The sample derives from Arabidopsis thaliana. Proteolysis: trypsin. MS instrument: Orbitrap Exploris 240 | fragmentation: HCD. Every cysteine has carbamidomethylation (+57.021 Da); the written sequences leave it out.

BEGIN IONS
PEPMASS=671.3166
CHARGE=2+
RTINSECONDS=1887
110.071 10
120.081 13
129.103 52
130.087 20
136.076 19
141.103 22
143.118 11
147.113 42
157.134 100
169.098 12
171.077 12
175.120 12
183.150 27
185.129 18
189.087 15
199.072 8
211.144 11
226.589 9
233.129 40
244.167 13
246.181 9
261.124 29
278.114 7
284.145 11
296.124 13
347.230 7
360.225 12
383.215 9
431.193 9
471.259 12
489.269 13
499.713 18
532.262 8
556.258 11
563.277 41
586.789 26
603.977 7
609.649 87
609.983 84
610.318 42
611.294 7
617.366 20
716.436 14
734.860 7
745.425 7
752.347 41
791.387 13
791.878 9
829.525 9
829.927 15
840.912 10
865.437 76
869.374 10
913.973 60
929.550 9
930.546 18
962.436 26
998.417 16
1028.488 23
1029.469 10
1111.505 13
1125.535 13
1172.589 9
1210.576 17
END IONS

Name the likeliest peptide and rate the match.
  ESPYICNMTVK (99%)

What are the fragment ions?
y7 (865.437) | y1-H2O (129.103) | y1 (147.113) | y6 (752.347) | y9 2+ (563.277) | y8 (1028.488) | y1-NH3 (130.087) | Y immonium (136.076) | a2 (189.087) | b3-H2O (296.124) | y9 (1125.535) | y2 (246.181) | b2-H2O (199.072) | y3 (347.230)

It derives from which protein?
GCN5-related N-acetyltransferase 5, chloroplastic (GNAT5, Q9LR91), residues 211 to 221; number of other genes with the same peptide: 2.

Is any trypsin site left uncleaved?
Missed cleavages: none.

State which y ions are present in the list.
y1, y2, y3, y6, y7, y8 and y9.